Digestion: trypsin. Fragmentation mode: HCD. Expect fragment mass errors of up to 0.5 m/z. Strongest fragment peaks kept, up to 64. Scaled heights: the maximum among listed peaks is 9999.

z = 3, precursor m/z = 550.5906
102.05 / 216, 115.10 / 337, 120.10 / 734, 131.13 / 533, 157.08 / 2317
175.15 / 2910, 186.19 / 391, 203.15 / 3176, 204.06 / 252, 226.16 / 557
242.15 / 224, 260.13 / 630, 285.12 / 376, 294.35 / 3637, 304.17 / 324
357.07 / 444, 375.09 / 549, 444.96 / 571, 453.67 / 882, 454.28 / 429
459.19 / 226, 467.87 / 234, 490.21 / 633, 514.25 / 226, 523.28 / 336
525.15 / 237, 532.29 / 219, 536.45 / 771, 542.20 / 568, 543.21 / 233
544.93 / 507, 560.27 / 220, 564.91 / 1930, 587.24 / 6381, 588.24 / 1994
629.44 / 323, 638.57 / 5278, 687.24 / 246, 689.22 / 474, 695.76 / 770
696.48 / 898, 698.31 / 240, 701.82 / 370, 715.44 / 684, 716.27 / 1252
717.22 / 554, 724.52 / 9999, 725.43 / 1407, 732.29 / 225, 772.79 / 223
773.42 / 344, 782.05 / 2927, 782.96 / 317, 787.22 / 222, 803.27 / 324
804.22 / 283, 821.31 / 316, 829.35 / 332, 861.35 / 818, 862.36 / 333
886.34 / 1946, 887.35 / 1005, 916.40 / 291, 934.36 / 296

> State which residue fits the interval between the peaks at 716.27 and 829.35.
The two peaks differ by 113.08; this matches leucine or isoleucine (L/I), residue mass 113.08.

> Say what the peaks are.
- y1 +R, 175.15
- y2 +E, 304.17
- y3 +W, 490.21
- y4 +P, 587.24
- y4++, 294.35
- y5 +E, 716.27
- y6 +L, 829.35
- y7 +G, 886.34
- y8++ +K[+57.0215], 536.45
- y9++ +G, 564.91
- y10++ +F, 638.57
- y12++ +GD, 724.52
- y13++ +D, 782.05
- b2 +SD, 203.15
- b3 +G, 260.13
- b4 +D, 375.09
- b8, 821.31
- b9 +L, 934.36
- b9++, 467.87
- b10++ +E, 532.29
- y1-H2O, 157.08
- y5-H2O, 698.31
- b4-H2O, 357.07
- imm F, 120.10
- y4 13C, 588.24
- y5 13C, 717.22
- y7 13C, 887.35

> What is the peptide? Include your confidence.
- SDGDFGK[+57.0215]GLEPWER (0.90)

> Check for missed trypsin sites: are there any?
The peptide contains none.

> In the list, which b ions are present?
b2, b3, b4, b8, b9 and b10.

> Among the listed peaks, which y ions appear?
y1, y2, y3, y4, y5, y6, y7, y8, y9, y10, y12 and y13.

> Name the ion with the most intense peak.
m/z 724.52 is due to y12++, that is, the last 12 residues (GDFGKGLEPWER), charge 2+.